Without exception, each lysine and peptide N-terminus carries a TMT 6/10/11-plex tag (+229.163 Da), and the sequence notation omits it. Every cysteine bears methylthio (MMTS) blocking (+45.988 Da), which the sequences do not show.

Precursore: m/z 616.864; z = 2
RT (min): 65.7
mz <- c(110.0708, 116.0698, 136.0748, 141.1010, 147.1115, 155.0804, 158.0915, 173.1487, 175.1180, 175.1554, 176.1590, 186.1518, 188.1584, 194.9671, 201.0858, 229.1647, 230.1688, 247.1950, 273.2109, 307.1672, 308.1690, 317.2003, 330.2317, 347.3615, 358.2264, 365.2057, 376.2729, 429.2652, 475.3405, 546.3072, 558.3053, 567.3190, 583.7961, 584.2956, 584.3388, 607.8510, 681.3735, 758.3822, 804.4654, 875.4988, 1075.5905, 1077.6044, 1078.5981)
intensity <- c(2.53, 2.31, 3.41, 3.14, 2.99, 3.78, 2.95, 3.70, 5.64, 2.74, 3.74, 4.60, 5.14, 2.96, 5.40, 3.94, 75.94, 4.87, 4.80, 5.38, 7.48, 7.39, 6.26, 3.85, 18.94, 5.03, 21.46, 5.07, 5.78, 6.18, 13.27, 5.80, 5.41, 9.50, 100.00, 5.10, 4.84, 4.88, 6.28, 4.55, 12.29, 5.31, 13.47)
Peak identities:
- 376.2729: y1+
- 475.3405: y2+
- 804.4654: y5+
- 875.4988: y6+
- 358.2264: b1+
- 429.2652: b2+
- 558.3053: b3+
- 758.3822: b5+
- 330.2317: a1+
- 607.8510: precursor-H2O++
- 230.1688: intact tag
Best hit: QAEAEVK [good]
Modifications: only the fixed ones | Matched intensity: 39% | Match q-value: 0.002 | Residues the ladder does not order: A4-E5

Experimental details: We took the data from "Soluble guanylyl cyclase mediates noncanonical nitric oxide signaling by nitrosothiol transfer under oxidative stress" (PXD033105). Species listed for the study: Mus musculus and Rattus norvegicus. The digestion used trypsin. The instrument was Q Exactive HF.